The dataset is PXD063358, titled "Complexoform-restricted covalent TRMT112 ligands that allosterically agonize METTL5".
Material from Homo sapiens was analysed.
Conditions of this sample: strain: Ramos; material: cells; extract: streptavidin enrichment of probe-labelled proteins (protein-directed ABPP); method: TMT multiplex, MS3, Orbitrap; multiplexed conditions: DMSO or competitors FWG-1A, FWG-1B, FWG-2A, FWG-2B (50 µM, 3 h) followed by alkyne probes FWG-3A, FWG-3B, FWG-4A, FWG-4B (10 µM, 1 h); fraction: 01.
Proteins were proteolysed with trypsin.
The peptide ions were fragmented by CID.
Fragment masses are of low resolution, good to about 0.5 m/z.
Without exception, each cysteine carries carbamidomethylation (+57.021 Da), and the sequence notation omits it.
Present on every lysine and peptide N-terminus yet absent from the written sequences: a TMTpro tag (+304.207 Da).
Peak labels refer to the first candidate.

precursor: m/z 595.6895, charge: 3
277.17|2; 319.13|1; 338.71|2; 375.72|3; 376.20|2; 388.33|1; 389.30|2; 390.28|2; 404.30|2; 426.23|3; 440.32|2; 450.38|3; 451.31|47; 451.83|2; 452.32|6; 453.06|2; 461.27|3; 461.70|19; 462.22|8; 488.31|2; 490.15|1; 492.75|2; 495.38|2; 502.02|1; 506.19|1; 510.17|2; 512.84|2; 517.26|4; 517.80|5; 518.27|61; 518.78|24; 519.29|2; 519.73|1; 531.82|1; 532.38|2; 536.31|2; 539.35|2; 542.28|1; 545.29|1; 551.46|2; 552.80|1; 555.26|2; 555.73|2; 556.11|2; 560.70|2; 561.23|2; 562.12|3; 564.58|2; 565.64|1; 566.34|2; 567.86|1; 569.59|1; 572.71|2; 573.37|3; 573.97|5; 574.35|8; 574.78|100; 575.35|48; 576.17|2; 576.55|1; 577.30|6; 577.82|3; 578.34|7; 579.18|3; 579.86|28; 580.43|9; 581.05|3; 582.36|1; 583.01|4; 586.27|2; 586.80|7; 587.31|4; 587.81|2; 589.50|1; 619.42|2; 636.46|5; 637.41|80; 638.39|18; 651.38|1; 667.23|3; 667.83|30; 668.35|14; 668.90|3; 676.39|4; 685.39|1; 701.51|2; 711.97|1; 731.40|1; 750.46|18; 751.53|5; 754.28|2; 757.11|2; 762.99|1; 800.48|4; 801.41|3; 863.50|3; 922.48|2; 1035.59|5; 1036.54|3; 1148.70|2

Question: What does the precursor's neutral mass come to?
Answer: With 1.00728 as the proton mass, (m/z − 1.00728) × 3 = 1784.047 Da.

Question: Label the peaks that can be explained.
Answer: 426.23 is b_5++, 451.31 is y_1, 461.70 is b_6++, 518.27 is b_7++, 573.37 is y_7++, 574.78 is b_8++, 637.41 is y_2, 638.39 is y_2 iso1, 667.83 is b_9++, 750.46 is y_3, 751.53 is y_3 iso1, 754.28 is b_4, 863.50 is y_4, 922.48 is b_6, 1035.59 is b_7, 1036.54 is b_7 iso1

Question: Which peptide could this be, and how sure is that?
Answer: TAYNPALIWK 99%

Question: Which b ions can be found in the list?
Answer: b4, b5, b6, b7, b8 and b9.